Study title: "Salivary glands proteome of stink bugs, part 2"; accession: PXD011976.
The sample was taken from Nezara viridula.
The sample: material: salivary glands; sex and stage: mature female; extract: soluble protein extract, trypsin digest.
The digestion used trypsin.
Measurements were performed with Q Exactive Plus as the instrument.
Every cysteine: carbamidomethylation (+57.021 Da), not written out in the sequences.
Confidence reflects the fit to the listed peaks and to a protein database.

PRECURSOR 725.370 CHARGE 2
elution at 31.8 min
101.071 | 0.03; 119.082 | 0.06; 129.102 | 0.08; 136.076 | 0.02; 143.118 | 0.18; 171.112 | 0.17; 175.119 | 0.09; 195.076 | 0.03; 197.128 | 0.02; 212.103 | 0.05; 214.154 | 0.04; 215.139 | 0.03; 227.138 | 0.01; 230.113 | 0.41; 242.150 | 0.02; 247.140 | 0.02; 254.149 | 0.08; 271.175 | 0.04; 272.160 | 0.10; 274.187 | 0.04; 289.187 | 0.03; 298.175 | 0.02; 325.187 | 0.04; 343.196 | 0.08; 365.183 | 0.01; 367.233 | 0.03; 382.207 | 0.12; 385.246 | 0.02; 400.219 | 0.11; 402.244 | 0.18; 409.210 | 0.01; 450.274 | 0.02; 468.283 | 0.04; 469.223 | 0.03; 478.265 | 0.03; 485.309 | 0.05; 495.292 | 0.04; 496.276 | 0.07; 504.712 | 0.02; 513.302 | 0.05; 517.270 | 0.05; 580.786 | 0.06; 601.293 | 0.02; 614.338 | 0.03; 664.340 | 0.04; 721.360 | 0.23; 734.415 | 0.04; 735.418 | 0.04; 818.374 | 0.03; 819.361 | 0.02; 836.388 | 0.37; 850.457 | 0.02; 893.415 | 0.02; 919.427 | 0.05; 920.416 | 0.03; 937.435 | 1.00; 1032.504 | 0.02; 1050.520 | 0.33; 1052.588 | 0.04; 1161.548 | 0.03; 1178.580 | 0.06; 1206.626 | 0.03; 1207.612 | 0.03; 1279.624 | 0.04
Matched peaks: imm. Q 101.071, a2 143.118, b2 171.112, y1 175.119, internal IT-H2O 197.128, internal TQ-H2O 212.103, internal QI-CO 214.154, internal IT 215.139, internal TQ 230.113, internal QI 242.150, b3-H2O 254.149, b3 272.160, y2 274.187, internal ITQ-H2O 325.187, internal ITQ 343.196, b4-H2O 382.207, b4 400.219, y4 402.244, y9^2 469.223, a5 485.309, b5-H2O 495.292, b5-NH3 496.276, b5 513.302, y5 517.270, y11-H2O^2 580.786, y6 664.340, y7 721.360, y8-H2O 818.374, y8-NH3 819.361, y8 836.388, y9-H2O 919.427, y9-NH3 920.416, y9 937.435, y10-H2O 1032.504, y10 1050.520, y11-NH3 1161.548, y11 1178.580, y12 1279.624
First choice: GITQITN(deam)GFDGAVR [99%]
Chemical formula: C62H100N18O22 | Calculated mass: 1448.7260 Da | Explained intensity: 85% | Bond coverage: 11 of 13 | Source protein: Trifunctional enzyme subunit alpha, mitochondrial (NEZAVI_LOCUS6048, A0A9P0H5L4) | Organism: Nezara viridula | Stretches of unproven order: G1-I2, G11-A12